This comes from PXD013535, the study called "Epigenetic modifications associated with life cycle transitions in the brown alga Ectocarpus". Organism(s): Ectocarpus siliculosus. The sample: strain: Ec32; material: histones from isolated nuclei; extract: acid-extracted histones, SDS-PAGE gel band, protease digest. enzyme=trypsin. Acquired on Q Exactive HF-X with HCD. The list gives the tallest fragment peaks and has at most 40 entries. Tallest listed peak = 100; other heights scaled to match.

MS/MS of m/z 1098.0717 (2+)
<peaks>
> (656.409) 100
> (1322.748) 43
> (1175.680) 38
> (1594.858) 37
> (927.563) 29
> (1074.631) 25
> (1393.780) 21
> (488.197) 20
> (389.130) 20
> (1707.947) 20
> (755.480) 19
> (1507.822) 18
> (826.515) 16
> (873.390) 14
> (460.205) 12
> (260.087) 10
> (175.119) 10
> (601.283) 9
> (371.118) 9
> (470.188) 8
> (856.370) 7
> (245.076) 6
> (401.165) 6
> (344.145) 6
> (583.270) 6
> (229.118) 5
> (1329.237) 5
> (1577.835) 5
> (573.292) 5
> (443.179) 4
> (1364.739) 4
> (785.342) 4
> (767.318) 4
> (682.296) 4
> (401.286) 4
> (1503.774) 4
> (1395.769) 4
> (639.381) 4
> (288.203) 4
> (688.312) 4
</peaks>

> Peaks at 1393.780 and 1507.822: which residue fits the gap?
The step is 114.042; asparagine (N) has residue mass 114.043 and matches it.

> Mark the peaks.
y6	656.41
y12	1322.75
y11	1175.68
y15	1594.86
y9	927.56
y10	1074.63
y13	1393.78
b5	488.20
b4	389.13
y16	1707.95
y7	755.48
y14	1507.82
y8	826.52
b9	873.39
a5	460.21
b3	260.09
y1	175.12
b6	601.28
b4-H2O	371.12
b5-H2O	470.19
b9-NH3	856.37
int(DE)	245.08
int(GDEV)	401.17
int(DEV)	344.15
b6-H2O	583.27
int(EV)	229.12
y15-NH3	1577.84
a6	573.29
y3	401.29
y6-NH3	639.38
y2	288.20
b7	688.31

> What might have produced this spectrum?
SGDEVLSNAFTFTAVPSAILR
Assignment confidence: 99%